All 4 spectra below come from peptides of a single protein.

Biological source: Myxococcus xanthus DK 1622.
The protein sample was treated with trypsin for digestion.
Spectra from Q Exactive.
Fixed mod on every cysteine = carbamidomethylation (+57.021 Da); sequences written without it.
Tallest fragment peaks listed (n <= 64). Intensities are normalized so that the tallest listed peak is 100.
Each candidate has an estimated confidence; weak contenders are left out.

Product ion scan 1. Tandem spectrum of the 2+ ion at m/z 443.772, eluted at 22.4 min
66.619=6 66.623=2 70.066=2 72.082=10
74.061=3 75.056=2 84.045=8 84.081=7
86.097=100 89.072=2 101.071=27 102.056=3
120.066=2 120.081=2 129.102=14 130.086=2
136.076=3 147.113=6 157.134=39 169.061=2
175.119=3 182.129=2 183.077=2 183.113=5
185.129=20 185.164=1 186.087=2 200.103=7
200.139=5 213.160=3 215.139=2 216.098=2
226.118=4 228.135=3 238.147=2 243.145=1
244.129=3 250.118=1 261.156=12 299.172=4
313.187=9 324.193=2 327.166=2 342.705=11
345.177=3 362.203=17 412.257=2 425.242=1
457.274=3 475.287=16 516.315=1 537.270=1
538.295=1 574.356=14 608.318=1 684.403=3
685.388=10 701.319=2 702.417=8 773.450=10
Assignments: y1 at 147.113; y2 at 261.156; y3 at 362.203; y4 at 475.287; y4++ at 238.147; y5 at 574.356; y6 at 702.417; y7 at 773.450; b2 at 185.129; b3 at 313.187; b4 at 412.257; y1-H2O at 129.102; y1-NH3 at 130.086; y2-H2O at 243.145; y2-NH3 at 244.129; y3-NH3 at 345.177; y4-H2O at 457.274; y6-H2O at 684.403; y6-NH3 at 685.388; y6-H2O++ at 342.705; a2 at 157.134; int. VL-CO at 185.164; int. AQ at 200.103; int. QV-CO at 200.139; int. VL at 213.160; int. LT at 215.139; int. TN at 216.098; int. QV at 228.135; int. AQV at 299.172; immonium V at 72.082; immonium T at 74.061; immonium Q-NH3 at 84.045; immonium K-NH3 at 84.081; immonium L/I at 86.097; immonium Q at 101.071
Shortlist: {"LAQVLTNK": 0.99}

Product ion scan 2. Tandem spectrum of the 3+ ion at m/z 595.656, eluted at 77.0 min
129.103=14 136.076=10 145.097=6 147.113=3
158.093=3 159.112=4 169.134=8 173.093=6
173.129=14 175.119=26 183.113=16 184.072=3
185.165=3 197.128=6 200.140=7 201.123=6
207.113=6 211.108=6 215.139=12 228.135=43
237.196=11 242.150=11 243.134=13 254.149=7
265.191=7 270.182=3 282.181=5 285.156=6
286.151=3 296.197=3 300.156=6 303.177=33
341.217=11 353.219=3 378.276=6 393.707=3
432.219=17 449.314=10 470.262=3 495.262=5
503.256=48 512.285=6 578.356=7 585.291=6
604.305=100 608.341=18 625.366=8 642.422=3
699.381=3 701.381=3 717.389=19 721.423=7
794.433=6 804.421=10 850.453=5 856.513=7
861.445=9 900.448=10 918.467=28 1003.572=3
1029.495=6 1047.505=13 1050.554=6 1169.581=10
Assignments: y1 at 175.119; y2 at 303.177; y3 at 432.219; y4 at 503.256; y5 at 604.305; y6 at 717.389; y7 at 804.421; y8 at 861.445; y9 at 918.467; y10 at 1047.505; b2 at 228.135; b3 at 341.217; b6 at 625.366; y1-NH3 at 158.093; y2-NH3 at 286.151; y6-H2O at 699.381; y7-H2O++ at 393.707; y9-H2O at 900.448; y10-H2O at 1029.495; b2-NH3 at 211.108; b6-NH3 at 608.341; b7-NH3 at 721.423; b11-H2O at 1050.554; a2 at 200.140; int. TA-CO at 145.097; int. TA at 173.093; int. SL-CO at 173.129; int. SL-H2O at 183.113; int. LT-H2O at 197.128; int. SL at 201.123; int. LT at 215.139; int. LQ at 242.150; int. LE at 243.134; int. GVL at 270.182; int. QGV at 285.156; int. LEG at 300.156
Shortlist: {"LNLQGVLEGGSLTAEQR": 0.99}

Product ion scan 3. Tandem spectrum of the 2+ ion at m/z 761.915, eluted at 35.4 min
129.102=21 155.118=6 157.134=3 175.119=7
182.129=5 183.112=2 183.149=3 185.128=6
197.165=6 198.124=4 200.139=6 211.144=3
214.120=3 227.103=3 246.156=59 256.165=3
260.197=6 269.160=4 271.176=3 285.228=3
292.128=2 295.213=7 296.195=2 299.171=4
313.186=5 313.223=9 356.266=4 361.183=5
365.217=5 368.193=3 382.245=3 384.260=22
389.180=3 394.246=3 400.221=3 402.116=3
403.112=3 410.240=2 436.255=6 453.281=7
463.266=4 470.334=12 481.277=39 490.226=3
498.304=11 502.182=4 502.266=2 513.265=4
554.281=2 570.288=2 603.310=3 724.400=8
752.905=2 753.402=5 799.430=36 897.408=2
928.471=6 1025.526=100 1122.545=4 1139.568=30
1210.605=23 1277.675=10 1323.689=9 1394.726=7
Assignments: y1 at 175.119; y2 at 246.156; y3 at 361.183; y4 at 490.226; y5 at 603.310; y7 at 799.430; y7++ at 400.221; y8 at 928.471; y9 at 1025.526; y9++ at 513.265; y10 at 1139.568; y10++ at 570.288; y11 at 1210.605; y12 at 1323.689; y13 at 1394.726; b2 at 200.139; b3 at 313.223; b4 at 384.260; b5 at 498.304; b7 at 724.400; b12 at 1277.675; y10-NH3 at 1122.545; b2-H2O at 182.129; b2-NH3 at 183.112; b3-H2O at 295.213; b3-NH3 at 296.195; b5-NH3 at 481.277; a3 at 285.228; a4 at 356.266; parent-H2O++ at 752.905; parent-NH3++ at 753.402; int. AL-CO at 157.134; int. AL at 185.128; int. PE at 227.103; int. ALA at 256.165; int. LAN at 299.171; int. PVIED at 554.281
Shortlist: {"KALANPEPVIEDAR": 0.99}

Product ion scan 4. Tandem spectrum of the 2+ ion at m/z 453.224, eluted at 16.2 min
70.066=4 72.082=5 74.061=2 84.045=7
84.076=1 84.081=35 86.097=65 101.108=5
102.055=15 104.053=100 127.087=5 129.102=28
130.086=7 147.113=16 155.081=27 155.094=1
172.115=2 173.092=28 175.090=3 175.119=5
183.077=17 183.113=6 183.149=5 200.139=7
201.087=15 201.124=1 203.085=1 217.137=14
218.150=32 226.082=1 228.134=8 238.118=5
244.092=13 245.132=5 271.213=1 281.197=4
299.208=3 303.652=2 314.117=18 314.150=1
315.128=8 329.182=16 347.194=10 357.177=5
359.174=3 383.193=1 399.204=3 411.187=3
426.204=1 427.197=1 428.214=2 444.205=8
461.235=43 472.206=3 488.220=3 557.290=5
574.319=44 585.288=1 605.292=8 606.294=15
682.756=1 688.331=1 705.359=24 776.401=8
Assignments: y1 at 147.113; y2 at 218.150; y3 at 347.194; y4 at 461.235; y5 at 574.319; y6 at 705.359; y7 at 776.401; b2 at 201.087; y1-H2O at 129.102; y1-NH3 at 130.086; y2-H2O at 200.139; y2-NH3 at 201.124; y3-H2O at 329.182; y4-NH3 at 444.205; y5-NH3 at 557.290; y6-NH3 at 688.331; b2-H2O at 183.077; b3-H2O at 314.117; b4-H2O at 427.197; a1 at 102.055; a2 at 173.092; int. AM-CO at 175.090; int. AM at 203.085; int. ML-CO at 217.137; int. NE-H2O at 226.082; int. LN at 228.134; int. NE at 244.092; int. ML at 245.132; int. NEA at 315.128; int. LNE at 357.177; int. MLN at 359.174; int. LNEA at 428.214; int. MLNE at 488.220; immonium E-H2O at 84.045; immonium K-NH3 at 84.081; immonium L/I at 86.097; immonium K at 101.108; immonium M at 104.053
Shortlist: {"EAMLNEAK": 0.99}

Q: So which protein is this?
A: Alkyl hydroperoxide reductase AhpD (ahpD, Q1DC08).

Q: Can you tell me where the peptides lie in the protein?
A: LNLQGVLEGGSLTAEQR (20-36), EAMLNEAK (54-61), KALANPEPVIEDAR (62-75), LAQVLTNK (111-118).

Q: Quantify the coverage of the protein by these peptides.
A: Residues covered: 47; residues in the protein: 174; coverage: 27%.